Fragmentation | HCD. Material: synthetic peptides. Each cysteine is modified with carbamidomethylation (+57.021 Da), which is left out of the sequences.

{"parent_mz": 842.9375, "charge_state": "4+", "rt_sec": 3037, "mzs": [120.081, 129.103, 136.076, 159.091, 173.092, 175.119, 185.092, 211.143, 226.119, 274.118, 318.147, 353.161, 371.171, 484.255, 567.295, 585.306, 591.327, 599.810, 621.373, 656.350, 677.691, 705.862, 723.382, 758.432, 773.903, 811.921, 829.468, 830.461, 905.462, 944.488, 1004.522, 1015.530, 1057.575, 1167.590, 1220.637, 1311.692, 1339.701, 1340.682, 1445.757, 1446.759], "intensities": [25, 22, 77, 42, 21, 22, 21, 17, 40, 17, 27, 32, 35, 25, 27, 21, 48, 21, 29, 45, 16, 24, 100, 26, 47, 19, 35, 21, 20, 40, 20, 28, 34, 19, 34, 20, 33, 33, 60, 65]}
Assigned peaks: y1 = 175.119, y5 = 621.373, y6 = 758.432, y7 = 829.468, y8 = 944.488, y9 = 1057.575, y10 = 1220.637, y12 = 1445.757, y12 2+ = 723.382, y13 2+ = 773.903, y17 2+ = 1015.530, b2 = 173.092, b5 = 591.327, b3-H2O = 318.147, internal PS = 185.092, internal LP = 211.143, internal PQ = 226.119, internal SW = 274.118, internal PSW-H2O = 353.161, internal PSW = 371.171, internal LPSW = 484.255, internal PSWLT = 585.306, F immonium = 120.081, Y immonium = 136.076, W immonium = 159.091, y12 isotope = 1446.759
Proposed peptide: ATYVRPKSCYLPSWLTPQYLDAHFLVSR (90%)
Modified residues: only the fixed ones; Formula: C157H234N40O41S; Calculated monoisotopic mass: 3367.7176 Da; Error: +1.0 ppm; Backbone bonds with an ion: 12 of 27; Residues whose order the peaks leave open: A1-T2, Y3-R5, P6-L11, P12-L15, P17-Q18, F24-S27